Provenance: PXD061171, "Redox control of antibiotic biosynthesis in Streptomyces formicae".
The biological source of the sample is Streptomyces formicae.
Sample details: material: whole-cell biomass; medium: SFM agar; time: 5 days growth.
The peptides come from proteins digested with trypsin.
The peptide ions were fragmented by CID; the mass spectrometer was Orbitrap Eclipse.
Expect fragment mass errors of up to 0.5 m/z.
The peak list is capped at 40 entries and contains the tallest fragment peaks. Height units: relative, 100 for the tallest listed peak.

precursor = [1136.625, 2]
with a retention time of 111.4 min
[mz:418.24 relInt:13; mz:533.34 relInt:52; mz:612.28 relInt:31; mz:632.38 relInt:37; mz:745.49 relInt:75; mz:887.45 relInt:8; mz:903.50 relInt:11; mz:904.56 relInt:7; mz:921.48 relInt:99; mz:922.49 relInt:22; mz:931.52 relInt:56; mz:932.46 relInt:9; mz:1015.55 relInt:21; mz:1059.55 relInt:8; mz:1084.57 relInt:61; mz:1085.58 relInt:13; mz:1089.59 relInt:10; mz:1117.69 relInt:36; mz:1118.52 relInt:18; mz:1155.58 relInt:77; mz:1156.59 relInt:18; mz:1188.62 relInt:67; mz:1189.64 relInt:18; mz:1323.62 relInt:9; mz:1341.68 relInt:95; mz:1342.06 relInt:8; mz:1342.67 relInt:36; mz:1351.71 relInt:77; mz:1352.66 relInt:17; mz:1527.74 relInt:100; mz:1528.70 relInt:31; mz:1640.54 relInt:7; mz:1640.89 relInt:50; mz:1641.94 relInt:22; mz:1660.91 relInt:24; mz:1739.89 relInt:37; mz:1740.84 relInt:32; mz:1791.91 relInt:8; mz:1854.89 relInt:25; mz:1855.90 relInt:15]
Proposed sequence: [TMTpro]-LDVLWWAYPLVGPGPER
How sure: 99%
Alternatives: n/a
PTMs: a TMTpro tag on the N-terminus | Formula: C104[13C]7H163N23[15N]2O26 | Matched intensity: 93% | Bonds covered: 9 of 16 | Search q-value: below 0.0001 | Organism: Streptomyces formicae | Order not fixed by the main ion series: P9-V11, G12-R17
Peak assignments:
[mz:418.24 relInt:13 ion:b1+; mz:533.34 relInt:52 ion:b2+; mz:612.28 relInt:31 ion:y6+; mz:632.38 relInt:37 ion:b3+; mz:745.49 relInt:75 ion:b4+; mz:887.45 relInt:8 ion:?; mz:903.50 relInt:11 ion:a5+ or y9-H2O+; mz:904.56 relInt:7 ion:?; mz:921.48 relInt:99 ion:y9+; mz:922.49 relInt:22 ion:y9+ iso1; mz:931.52 relInt:56 ion:b5+; mz:932.46 relInt:9 ion:b5+ iso1; mz:1015.55 relInt:21 ion:?; mz:1059.55 relInt:8 ion:?; mz:1084.57 relInt:61 ion:y10+; mz:1085.58 relInt:13 ion:y10+ iso1; mz:1089.59 relInt:10 ion:a6+; mz:1117.69 relInt:36 ion:b6+; mz:1118.52 relInt:18 ion:b6+ iso1; mz:1155.58 relInt:77 ion:y11+; mz:1156.59 relInt:18 ion:y11+ iso1; mz:1188.62 relInt:67 ion:b7+; mz:1189.64 relInt:18 ion:b7+ iso1; mz:1323.62 relInt:9 ion:y12-H2O+; mz:1341.68 relInt:95 ion:y12+; mz:1342.06 relInt:8 ion:?; mz:1342.67 relInt:36 ion:?; mz:1351.71 relInt:77 ion:b8+; mz:1352.66 relInt:17 ion:b8+ iso1; mz:1527.74 relInt:100 ion:y13+; mz:1528.70 relInt:31 ion:y13+ iso1; mz:1640.54 relInt:7 ion:?; mz:1640.89 relInt:50 ion:y14+; mz:1641.94 relInt:22 ion:y14+ iso1; mz:1660.91 relInt:24 ion:b11+; mz:1739.89 relInt:37 ion:y15+; mz:1740.84 relInt:32 ion:y15+ iso1; mz:1791.91 relInt:8 ion:?; mz:1854.89 relInt:25 ion:y16+; mz:1855.90 relInt:15 ion:y16+ iso1]